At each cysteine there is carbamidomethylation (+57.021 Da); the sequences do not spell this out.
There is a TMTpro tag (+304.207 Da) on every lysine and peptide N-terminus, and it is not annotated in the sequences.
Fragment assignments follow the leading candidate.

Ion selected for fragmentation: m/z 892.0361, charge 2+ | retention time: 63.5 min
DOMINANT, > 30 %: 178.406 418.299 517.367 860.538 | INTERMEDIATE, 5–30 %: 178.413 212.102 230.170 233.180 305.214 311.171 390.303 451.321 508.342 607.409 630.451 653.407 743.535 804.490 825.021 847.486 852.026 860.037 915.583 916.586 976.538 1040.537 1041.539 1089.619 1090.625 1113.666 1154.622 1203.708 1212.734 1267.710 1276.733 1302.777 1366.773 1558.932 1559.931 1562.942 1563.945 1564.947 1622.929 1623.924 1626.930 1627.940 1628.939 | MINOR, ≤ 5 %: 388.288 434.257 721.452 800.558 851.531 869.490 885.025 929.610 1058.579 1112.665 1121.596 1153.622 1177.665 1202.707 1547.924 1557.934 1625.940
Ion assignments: 305.214 whole tag; 390.303 a1; 418.299 b1; 451.321 y1; 508.342 y2; 517.367 b2; 607.409 y3; 630.451 b3; 721.452 y4; 743.535 b4; 800.558 b5; 804.490 y5-CH4SO; 860.037 precursor-CH4SO^2; 915.583 b6; 976.538 y7-CH4SO; 1040.537 y7; 1041.539 y7 isotope; 1089.619 y8-CH4SO; 1112.665 b8-CH4SO; 1153.622 y8; 1154.622 y8 isotope; 1202.707 y9-CH4SO
ID: IVLLGDM(+15.99)NVGK
Confidence: near certain
Chemical formula: C67[13C]14H141N15[15N]4O22S
Calculated mass: 1782.0570 Da
Precursor mass error: +0.3 ppm
Matched intensity: 35%
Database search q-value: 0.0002
From protein: Ras-related protein Rab-20 (RAB20, Q9NX57)
Location: 8-18
Species: Homo sapiens
Precursor neutral mass: 1782.058 Da

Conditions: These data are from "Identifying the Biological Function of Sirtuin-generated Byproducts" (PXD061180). This one is from Homo sapiens. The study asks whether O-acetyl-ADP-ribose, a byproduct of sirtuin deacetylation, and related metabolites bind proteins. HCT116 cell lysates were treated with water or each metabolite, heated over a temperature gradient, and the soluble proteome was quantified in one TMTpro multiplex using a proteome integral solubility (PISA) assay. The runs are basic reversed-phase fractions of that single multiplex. The sample: strain: HCT116; material: cell lysate; extract: soluble fraction after 48-58 °C heat gradient; multiplexed treatments: water control, O-acetyl-ADP-ribose, ADP-ribose, nicotinamide, NAD, AMP (1 mM each). Enzyme: trypsin. Fragment spectra were generated by HCD and measured on Orbitrap Fusion Lumos.